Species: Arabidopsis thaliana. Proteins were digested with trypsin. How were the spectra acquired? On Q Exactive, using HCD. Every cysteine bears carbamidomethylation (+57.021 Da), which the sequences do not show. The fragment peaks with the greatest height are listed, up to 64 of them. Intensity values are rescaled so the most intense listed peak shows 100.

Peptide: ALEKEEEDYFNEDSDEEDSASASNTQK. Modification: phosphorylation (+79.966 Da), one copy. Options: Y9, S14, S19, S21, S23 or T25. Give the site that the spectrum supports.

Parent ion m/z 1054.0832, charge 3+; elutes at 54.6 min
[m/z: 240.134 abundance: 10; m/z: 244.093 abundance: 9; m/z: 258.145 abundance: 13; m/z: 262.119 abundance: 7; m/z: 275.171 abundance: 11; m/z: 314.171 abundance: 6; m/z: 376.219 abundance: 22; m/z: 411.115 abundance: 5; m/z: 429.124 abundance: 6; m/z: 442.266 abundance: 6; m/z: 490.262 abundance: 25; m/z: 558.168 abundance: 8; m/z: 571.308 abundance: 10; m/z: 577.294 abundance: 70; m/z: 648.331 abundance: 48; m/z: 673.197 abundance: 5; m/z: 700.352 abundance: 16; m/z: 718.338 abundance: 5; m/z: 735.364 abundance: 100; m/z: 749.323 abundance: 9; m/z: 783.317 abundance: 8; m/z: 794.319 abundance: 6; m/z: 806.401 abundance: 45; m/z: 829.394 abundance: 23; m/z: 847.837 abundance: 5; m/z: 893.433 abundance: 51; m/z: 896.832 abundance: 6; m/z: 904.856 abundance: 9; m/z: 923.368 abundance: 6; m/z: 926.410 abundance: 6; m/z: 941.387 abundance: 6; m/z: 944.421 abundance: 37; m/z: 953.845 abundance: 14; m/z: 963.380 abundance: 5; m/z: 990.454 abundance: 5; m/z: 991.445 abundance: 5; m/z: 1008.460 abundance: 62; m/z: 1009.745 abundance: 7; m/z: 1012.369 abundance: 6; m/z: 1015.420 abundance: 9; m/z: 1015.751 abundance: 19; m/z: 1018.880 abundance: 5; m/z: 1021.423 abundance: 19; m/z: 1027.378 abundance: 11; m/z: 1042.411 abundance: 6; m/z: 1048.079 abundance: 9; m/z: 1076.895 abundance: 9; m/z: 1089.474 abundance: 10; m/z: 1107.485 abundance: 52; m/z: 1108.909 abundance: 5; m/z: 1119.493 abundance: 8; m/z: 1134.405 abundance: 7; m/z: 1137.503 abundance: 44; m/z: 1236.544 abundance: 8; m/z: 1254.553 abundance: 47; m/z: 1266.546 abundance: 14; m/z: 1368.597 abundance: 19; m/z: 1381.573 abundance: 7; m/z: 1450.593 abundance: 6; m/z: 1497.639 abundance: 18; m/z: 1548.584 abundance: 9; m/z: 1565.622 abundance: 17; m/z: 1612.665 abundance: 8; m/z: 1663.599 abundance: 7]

The signal assigned to b9 at 1107.485, b10 at 1254.553 and b11 at 1368.597 is compatible with S14 and not with Y9. What is seen for y9 at 893.433, y10 at 1008.460 and y11 at 1137.503 fits S14 and does not fit S19. On the basis of y7 at 735.364, y9 at 893.433 and y10 at 1008.460, the site that fits is S14, not S21. The modified site is S14, giving ALEKEEEDYFNEDS(+79.97)DEEDSASASNTQK.

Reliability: 99%
Fragment matches: 244.093 = internal NE | 258.145 = y2-NH3 | 262.119 = internal FN | 275.171 = y2 | 314.171 = b3 | 376.219 = y3 | 442.266 = b4 | 490.262 = y4 | 571.308 = b5 | 577.294 = y5 | 648.331 = y6 | 700.352 = b6 | 718.338 = y7-NH3 | 735.364 = y7 | 749.323 = b12 2+ | 783.317 = y15-H3PO4 2+ | 806.401 = y8 | 829.394 = b7 | 847.837 = y16-H3PO4 2+ | 893.433 = y9 | 896.832 = y16 2+ | 904.856 = y17-H3PO4 2+ | 926.410 = b8-H2O | 944.421 = b8 | 953.845 = y17 2+ | 963.380 = b16-H3PO4 2+ | 990.454 = y10-H2O | 1008.460 = y10 | 1012.369 = b16 2+ | 1021.423 = precursor-H3PO4 3+ | 1027.378 = y18 2+ | 1048.079 = precursor-H2O 3+ | 1076.895 = b17 2+ | 1089.474 = b9-H2O | 1107.485 = b9 | 1108.909 = y19 2+ | 1119.493 = y11-H2O | 1134.405 = b18 2+ | 1137.503 = y11 | 1236.544 = b10-H2O | 1254.553 = b10 | 1266.546 = y12 | 1368.597 = b11 | 1381.573 = y13 | 1450.593 = y14-H3PO4 | 1497.639 = b12 | 1548.584 = y14 | 1565.622 = y15-H3PO4 | 1612.665 = b13 | 1663.599 = y15